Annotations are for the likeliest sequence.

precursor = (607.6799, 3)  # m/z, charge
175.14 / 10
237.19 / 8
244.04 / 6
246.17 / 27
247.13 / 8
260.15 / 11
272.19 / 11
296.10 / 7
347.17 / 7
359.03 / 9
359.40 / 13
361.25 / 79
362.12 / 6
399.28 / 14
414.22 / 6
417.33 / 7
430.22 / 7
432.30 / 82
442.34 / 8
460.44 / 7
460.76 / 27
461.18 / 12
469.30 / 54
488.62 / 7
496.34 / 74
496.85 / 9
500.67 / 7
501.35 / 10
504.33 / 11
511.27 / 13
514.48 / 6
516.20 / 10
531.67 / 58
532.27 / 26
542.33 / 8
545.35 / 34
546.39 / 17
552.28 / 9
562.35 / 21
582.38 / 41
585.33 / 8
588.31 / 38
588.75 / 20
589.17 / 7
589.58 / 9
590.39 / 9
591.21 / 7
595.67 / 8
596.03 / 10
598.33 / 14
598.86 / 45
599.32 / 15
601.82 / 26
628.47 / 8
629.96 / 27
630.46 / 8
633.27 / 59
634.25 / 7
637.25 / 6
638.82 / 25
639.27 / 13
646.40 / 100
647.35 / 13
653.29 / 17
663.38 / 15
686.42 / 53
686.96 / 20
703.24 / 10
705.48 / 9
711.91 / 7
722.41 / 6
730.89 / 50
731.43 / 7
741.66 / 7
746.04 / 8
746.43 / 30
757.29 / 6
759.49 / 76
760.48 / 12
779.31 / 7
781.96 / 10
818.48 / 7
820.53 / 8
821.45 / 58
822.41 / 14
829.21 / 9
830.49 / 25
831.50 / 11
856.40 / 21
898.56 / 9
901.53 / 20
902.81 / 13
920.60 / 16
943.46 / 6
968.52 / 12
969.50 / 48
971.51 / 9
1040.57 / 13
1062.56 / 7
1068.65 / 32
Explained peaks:
| m/z | ion |
|---|---|
| 260.15 | y2 |
| 361.25 | y3 |
| 362.12 | y3+i |
| 399.28 | b4 |
| 414.22 | y4-H2O |
| 432.30 | y4 |
| 442.34 | y9-H2O^2 |
| 460.76 | b9^2 |
| 496.34 | b10^2 or b5 |
| 531.67 | b11^2 |
| 545.35 | y5 |
| 546.39 | y5+i |
| 588.31 | b12^2 |
| 601.82 | prec-H2O^3 |
| 628.47 | y6-H2O |
| 629.96 | b13-H2O^2 |
| 638.82 | b13^2 |
| 646.40 | y6 |
| 647.35 | y6+i |
| 663.38 | y13^2 |
| 686.42 | b14-H2O^2 |
| 711.91 | y14^2 |
| 722.41 | b7 |
| 730.89 | b15^2 |
| 759.49 | y7 |
| 760.48 | y7+i |
| 821.45 | b8 |
| 822.41 | b8+i |
| 830.49 | y8 |
| 831.50 | y8+i |
| 901.53 | y9 |
| 920.60 | b9 |
| 1062.56 | b11 |
Interpretation: APTEPPEVVAALTLATLK (confident, 99%)
PTMs: none
Calculated mass: 1820.0295 Da
Precursor mass error: -6.4 ppm
Cleavages seen: 12 of 17
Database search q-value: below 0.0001
Organism: Prymnesium parvum
Observed mass: 1820.018 Da

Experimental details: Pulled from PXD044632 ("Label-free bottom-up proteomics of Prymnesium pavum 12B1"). Taxon: Prymnesium parvum. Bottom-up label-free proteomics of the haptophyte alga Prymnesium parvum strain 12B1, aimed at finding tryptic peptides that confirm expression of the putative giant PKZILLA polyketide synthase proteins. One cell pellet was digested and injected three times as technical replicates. The sample: strain: 12B1; material: lyophilized cell pellet; extract: tryptic peptides (urea/SDS lysate). enzyme=trypsin. For these measurements the instrument was Orbitrap Fusion and fragmentation was done by CID. Fragment m/z values are accurate only to about 0.5.